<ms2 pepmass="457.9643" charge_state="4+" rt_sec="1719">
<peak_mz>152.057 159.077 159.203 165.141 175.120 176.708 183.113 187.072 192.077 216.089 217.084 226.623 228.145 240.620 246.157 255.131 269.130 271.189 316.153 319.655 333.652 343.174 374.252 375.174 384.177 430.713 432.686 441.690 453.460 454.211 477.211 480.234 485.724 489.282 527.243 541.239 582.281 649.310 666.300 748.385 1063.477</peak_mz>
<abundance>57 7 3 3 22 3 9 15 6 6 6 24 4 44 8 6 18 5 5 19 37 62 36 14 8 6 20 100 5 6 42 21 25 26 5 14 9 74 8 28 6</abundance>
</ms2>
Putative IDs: {"RADHGETDAQVC[Carbamidomethyl]DKAR": "high, 99%"}
Matched intensity: 77%
Bond coverage: 14 of 15
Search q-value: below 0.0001
Peak assignments:
| m/z | ion |
|---|---|
| 159.077 | internal AD-CO |
| 175.120 | y1 |
| 187.072 | internal AD |
| 217.084 | internal TD |
| 228.145 | b2 |
| 240.620 | b4(2+) |
| 246.157 | y2 |
| 269.130 | b5(2+) |
| 316.153 | y5-H2O(2+) |
| 333.652 | b6(2+) |
| 343.174 | b3 |
| 374.252 | y3 |
| 375.174 | b7-H2O(2+) |
| 384.177 | b7(2+) |
| 432.686 | b8-H2O(2+) |
| 441.690 | b8(2+) |
| 453.460 | parent-H2O(4+) |
| 477.211 | b9(2+) |
| 480.234 | b4 |
| 489.282 | y4 |
| 541.239 | b10(2+) |
| 582.281 | y10(2+) |
| 649.310 | y5 |
| 666.300 | b6 |
| 748.385 | y6 |

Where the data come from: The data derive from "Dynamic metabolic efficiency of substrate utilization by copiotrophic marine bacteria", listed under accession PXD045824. Species listed for the study: Alteromonas macleodii and Ruegeria pomeroyi DSS-3. Conditions of this sample: strain: DSS-3; material: cells; medium: glucose + acetate. The digest was prepared with trypsin. Mass spectrometer: Orbitrap Fusion.